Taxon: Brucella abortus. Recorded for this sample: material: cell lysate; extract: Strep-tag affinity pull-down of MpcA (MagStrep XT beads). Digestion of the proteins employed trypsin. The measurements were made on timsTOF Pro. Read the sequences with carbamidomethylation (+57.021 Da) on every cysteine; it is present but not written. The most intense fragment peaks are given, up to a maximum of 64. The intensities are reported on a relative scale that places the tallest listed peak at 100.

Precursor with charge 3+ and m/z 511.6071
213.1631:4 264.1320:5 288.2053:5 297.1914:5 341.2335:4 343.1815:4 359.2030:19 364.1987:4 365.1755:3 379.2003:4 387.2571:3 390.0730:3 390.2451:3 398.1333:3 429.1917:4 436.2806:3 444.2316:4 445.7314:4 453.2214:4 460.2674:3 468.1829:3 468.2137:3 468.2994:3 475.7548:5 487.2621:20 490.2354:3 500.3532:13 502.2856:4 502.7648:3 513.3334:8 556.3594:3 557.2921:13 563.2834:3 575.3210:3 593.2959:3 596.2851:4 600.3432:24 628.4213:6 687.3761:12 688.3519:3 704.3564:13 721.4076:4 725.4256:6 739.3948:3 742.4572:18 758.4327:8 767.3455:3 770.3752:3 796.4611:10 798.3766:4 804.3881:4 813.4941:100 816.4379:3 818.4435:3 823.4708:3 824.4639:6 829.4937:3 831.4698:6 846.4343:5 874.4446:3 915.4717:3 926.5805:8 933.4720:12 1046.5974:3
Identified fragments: 359.2030 is y3 +SPR, 487.2621 is y4 +Q, 600.3432 is y5 +L, 687.3761 is y6 +S, 557.2921 is b5, 704.3564 is b6 +F, 846.4343 is b8 +AA, 933.4720 is b9 +S, 379.2003 is b7-H2O++, 818.4435 is a8
Assignment: KEGELFAASLQSPR - 90%
Theoretical neutral mass: 1531.7995 Da; Error: +0.0 ppm; Matched intensity: 27%; Cleavages seen: 6 of 13; Precursor neutral mass: 1531.799 Da; Residues whose order the peaks leave open: K1-L5, S12-R14